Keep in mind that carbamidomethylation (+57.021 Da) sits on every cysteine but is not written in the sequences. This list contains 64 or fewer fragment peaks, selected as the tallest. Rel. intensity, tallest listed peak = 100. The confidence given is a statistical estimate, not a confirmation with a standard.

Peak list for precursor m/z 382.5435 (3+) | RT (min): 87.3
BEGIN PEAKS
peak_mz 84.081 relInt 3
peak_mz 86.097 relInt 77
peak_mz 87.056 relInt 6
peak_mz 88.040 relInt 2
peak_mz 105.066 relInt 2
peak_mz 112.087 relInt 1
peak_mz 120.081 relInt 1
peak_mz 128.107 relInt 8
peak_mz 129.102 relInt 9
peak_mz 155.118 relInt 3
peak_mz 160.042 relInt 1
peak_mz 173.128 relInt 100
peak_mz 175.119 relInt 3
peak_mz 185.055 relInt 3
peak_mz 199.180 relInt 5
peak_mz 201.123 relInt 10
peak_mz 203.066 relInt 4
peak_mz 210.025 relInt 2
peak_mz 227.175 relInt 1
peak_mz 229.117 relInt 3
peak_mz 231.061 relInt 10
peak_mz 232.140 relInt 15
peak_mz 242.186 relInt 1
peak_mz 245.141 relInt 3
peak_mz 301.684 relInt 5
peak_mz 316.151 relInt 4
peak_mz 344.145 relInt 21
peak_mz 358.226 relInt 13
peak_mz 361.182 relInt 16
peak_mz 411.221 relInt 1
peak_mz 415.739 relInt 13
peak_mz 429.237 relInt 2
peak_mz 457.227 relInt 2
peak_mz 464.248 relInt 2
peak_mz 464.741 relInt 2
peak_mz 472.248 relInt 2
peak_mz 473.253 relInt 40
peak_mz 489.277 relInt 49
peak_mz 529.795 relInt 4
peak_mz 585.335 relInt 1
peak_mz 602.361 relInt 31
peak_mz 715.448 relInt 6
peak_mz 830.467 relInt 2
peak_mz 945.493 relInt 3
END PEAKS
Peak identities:
175.119	y1 +R
232.140	y2 +G
361.182	y3 +E
489.277	y4 +K
245.141	y4^2+
602.361	y5 +I
301.684	y5^2+
715.448	y6 +L
358.226	y6^2+
830.467	y7 +D
415.739	y7^2+
945.493	y8 +D
473.253	y8^2+
529.795	y9^2+ +I
201.123	b2 +SI
316.151	b3 +D
472.248	y4-17
585.335	y5-17
464.248	y8-18^2+
464.741	y8-17^2+
173.128	a2
199.180	int(LI-28)
203.066	int(DD-28)
227.175	int(LI)
229.117	int(ID)
231.061	int(DD)
242.186	int(IK)
344.145	int(IDD)
457.227	int(IDDL)
84.081	imm K-17
86.097	imm L/I
88.040	imm D
112.087	imm R-17
Candidates:
* SIDDLIKEGR, secure
Formula: C48H84N14O18
Calculated mass: 1144.6088 Da
Precursor mass error: -0.1 ppm
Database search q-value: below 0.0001
Precursor neutral mass: 1144.609 Da
Residues the ladder does not order: none

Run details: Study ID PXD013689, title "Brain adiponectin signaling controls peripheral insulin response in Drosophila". Sample: Drosophila melanogaster. Proteins were digested with trypsin. The mass spectrometer was Q Exactive.